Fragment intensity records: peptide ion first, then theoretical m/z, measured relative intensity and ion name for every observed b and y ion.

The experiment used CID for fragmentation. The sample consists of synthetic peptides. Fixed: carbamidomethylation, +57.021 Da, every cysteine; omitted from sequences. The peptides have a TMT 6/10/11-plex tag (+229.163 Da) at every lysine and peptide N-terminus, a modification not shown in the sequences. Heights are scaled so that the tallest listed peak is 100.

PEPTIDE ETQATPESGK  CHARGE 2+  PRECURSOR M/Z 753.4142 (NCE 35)
359.21 18 b1
376.28 13 y1
433.30 3 y2
459.76 1 y7^2+
460.26 11 b2
520.33 26 y3
523.79 5 y8^2+
574.31 2 y9^2+
588.32 26 b3
649.37 3 y4
659.36 50 b4
746.42 100 y5
760.40 24 b5
847.47 22 y6
918.51 24 y7
986.50 16 b7
1046.57 10 y8
1130.55 8 b9
1147.62 25 y9

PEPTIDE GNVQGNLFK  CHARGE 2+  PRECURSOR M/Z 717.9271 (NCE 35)
287.19 11 b1
375.74 6 y4^2+
376.28 68 y1
401.23 50 b2
500.30 61 b3
517.81 6 y7^2+
523.34 71 y2
574.83 3 y8^2+
628.36 76 b4
636.43 33 y3
685.38 21 b5
750.47 22 y4
799.43 40 b6
807.49 100 y5
912.51 58 b7
935.55 60 y6
1034.62 27 y7
1059.58 58 b8
1148.66 34 y8

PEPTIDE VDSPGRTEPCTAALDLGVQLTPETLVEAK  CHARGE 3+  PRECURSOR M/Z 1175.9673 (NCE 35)
329.24 1 b1
376.28 7 y1
444.27 31 b2
445.28 6 y6^2+
447.31 11 y2
531.30 3 b3
536.29 4 b8^2+
558.33 5 y8^2+
576.36 9 y3
584.81 1 b9^2+
608.85 1 y9^2+
628.35 1 b4
665.39 4 y10^2+
675.42 10 y4
685.37 2 b5
715.35 4 b11^2+
729.42 4 y11^2+
750.87 4 b12^2+
778.96 2 y12^2+
786.39 14 b13^2+
788.51 6 y5
842.93 11 b14^2+
864.01 1 y14^2+
889.56 9 y6
900.44 100 b15^2+
942.52 3 b7
956.99 19 b16^2+
985.50 32 b17^2+
1013.59 2 y17^2+
1018.60 1 y7
1035.03 39 b18^2+
1049.10 5 y18^2+
1071.56 11 b8
1099.06 48 b19^2+
1099.63 49 y19^2+
1115.65 86 y8
1155.60 62 b20^2+
1206.13 12 b21^2+
1216.70 30 y9
1254.65 2 b22^2+
1319.17 6 b23^2+
1328.65 2 b10
1329.78 21 y10
1369.70 11 b24^2+
1421.27 2 y24^2+
1426.24 6 b25^2+
1429.69 2 b11
1449.78 4 y25^2+
1457.84 11 y11
1475.77 5 b26^2+
1500.73 2 b12
1540.29 16 b27^2+
1541.82 22 y27^2+
1556.91 3 y12
1571.77 4 b13
1575.81 4 b28^2+
1599.33 3 y28^2+
1613.93 9 y13
1684.85 3 b14
1727.02 15 y14
1799.88 6 b15
1842.04 2 y15
1912.96 2 b16

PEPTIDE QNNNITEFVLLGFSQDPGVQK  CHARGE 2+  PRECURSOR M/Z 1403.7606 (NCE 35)
472.27 1 b2
504.33 5 y2
586.31 3 b3
603.40 3 y3
660.42 2 y4
700.36 6 b4
757.48 100 y5
759.43 7 y12^2+
813.44 9 b5
872.50 6 y6
914.49 6 b6
1000.56 2 y7
1043.53 15 b7
1054.09 1 y17^2+
1087.59 10 y8
1111.11 1 y18^2+
1168.13 1 y19^2+
1190.60 18 b8
1225.15 1 y20^2+
1234.66 5 y9
1289.67 33 b9
1291.68 37 y10
1404.77 4 y11
1515.84 21 b11
1517.85 17 y12
1572.86 4 b12
1616.92 3 y13
1719.93 4 b13
1763.99 3 y14
1806.96 1 b14
1935.02 1 b15
1994.08 2 y16

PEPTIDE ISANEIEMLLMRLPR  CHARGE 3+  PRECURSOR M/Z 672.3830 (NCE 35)
271.18 2 y4^2+
272.17 9 y2
343.25 27 b1
385.26 11 y3
393.24 5 y6^2+
430.29 7 b2
449.79 5 y7^2+
501.32 7 b3
515.31 34 y8^2+
541.36 2 y4
579.83 5 y9^2+
615.37 18 b4
636.37 45 y10^2+
700.89 2 y11^2+
744.41 64 b5
757.91 9 y12^2+
785.48 7 y6
793.43 9 y13^2+
815.95 39 b12^2+
836.95 100 y14^2+
857.49 14 b6
872.49 20 b13^2+
898.57 5 y7
921.01 18 b14^2+
986.54 41 b7
1029.61 5 y8
1117.58 11 b8
1230.66 5 b9

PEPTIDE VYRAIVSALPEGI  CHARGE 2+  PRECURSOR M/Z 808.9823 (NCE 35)
318.17 3 y3
329.24 4 b1
415.22 44 y4
466.30 9 b6^2+
492.30 3 b2
509.82 6 b7^2+
528.30 10 y5
545.33 37 b8^2+
563.33 3 y11^2+
599.34 3 y6
601.88 63 b9^2+
644.87 1 y12^2+
648.40 4 b3
650.40 21 b10^2+
686.37 5 y7
714.92 96 b11^2+
719.44 5 b4
743.43 78 b12^2+
785.44 9 y8
832.52 8 b5
898.52 1 y9
931.59 17 b6
1018.62 5 b7
1089.66 21 b8
1125.66 3 y11
1202.75 100 b9
1288.73 5 y12

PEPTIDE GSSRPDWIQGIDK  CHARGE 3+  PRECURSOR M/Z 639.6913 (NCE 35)
188.64 2 y1^2+
287.19 1 b1
302.70 1 y3^2+
309.18 3 b4^2+
331.21 1 y4^2+
357.71 1 b5^2+
374.22 1 b2
376.28 40 y1
415.22 100 b6^2+
451.78 2 y6^2+
461.26 2 b3
491.30 10 y2
508.26 10 b7^2+
564.80 7 b8^2+
602.33 3 y8^2+
604.39 19 y3
617.36 37 b4
628.83 9 b9^2+
650.86 1 y9^2+
657.34 6 b10^2+
661.41 14 y4
713.89 7 b11^2+
714.41 7 b5
728.91 1 y10^2+
771.40 60 b12^2+
772.43 10 y11^2+
789.47 15 y5
815.94 3 y12^2+
829.44 5 b6
902.55 12 y6
1015.52 1 b7
1088.63 29 y7
1128.60 1 b8
1300.71 2 y9

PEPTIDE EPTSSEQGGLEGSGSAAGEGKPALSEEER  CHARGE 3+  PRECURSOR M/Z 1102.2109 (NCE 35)
359.21 16 b1
433.20 4 y3
465.73 3 y8^2+
557.31 9 b3
562.25 5 y4
644.35 9 b4
649.28 9 y5
672.87 20 y10^2+
731.38 4 b5
737.39 3 y11^2+
762.36 5 y6
765.90 12 y12^2+
801.42 8 y13^2+
833.40 2 y7
836.94 3 y14^2+
860.42 12 b6
880.45 4 y15^2+
908.97 9 y16^2+
930.45 60 y8
952.48 2 y17^2+
980.99 62 y18^2+
988.48 16 b7
1045.50 40 b8
1130.57 6 y21^2+
1159.08 24 y22^2+
1188.09 60 b21^2+
1215.61 19 b10
1223.11 13 y23^2+
1272.13 11 b23^2+
1287.71 5 y9
1328.68 25 b24^2+
1331.14 9 y25^2+
1344.73 51 y10
1372.19 3 b25^2+
1374.66 10 y26^2+
1401.67 8 b12
1425.18 5 y27^2+
1436.71 11 b26^2+
1473.71 47 y28^2+
1473.77 100 y11
1488.70 2 b13
1501.24 31 b27^2+
1530.80 13 y12
1545.72 3 b14
1565.76 44 b28^2+
1601.83 5 y13
1632.76 2 b15
1672.87 2 y14
1703.79 3 b16
1759.90 1 y15
1774.83 3 b17
1816.92 6 y16
1903.96 1 y17
1960.98 8 y18

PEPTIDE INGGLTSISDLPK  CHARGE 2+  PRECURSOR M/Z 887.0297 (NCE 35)
343.25 5 b1
376.28 24 y1
457.30 5 b2
473.33 45 y2
514.32 3 b3
571.34 7 b4
586.41 60 y3
684.42 14 b5
701.44 5 y4
785.47 10 b6
788.47 14 y5
872.50 8 b7
901.56 4 y6
985.59 11 b8
988.59 8 y7
1072.62 6 b9
1089.64 11 y8
1187.65 100 b10
1202.72 2 y9
1259.74 2 y10
1300.73 27 b11
1316.76 5 y11
1397.78 1 b12
1430.81 8 y12

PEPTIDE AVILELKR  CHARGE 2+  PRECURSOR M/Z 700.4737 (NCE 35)
301.21 73 b1
400.28 91 b2
444.30 5 y5^2+
500.84 7 y6^2+
513.36 80 b3
532.38 16 y2
550.37 14 y7^2+
613.42 73 b7^2+
626.44 55 b4
645.46 100 y3
755.49 95 b5
774.50 36 y4
868.57 23 b6
887.59 70 y5
1000.67 84 y6
1099.74 64 y7
1225.83 70 b7